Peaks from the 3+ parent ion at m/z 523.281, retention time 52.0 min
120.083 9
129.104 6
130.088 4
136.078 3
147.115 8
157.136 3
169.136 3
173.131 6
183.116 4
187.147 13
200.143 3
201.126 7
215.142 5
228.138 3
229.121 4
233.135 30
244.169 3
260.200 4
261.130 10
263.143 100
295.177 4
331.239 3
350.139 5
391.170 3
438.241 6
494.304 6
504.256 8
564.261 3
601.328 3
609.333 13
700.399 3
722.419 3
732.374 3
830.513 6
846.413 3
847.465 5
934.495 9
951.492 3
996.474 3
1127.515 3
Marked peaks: 129.104 is y1-H2O+; 130.088 is y1-NH3+; 136.078 is immonium Y; 147.115 is y1+; 260.200 is y2+; 331.239 is y3+; 391.170 is b3+; 494.304 is y4+; 504.256 is b4+; 609.333 is y5+; 722.419 is y6+; 732.374 is b6+; 846.413 is b7+; 951.492 is y8+
Proposed sequence: M(ox)KDLIDNIDYALK - 99%
Chemical formula: C69H114N16O23S | Calculated monoisotopic mass: 1566.7963 Da | Explained intensity: 21% | Bonds covered: 10 of 12 | Precursor neutral mass: 1566.821 Da | Stretches of unproven order: M1-D3

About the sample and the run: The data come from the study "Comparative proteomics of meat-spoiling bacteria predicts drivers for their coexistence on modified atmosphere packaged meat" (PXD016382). Enzyme: trypsin. Acquisition: HCD on Q Exactive HF-X.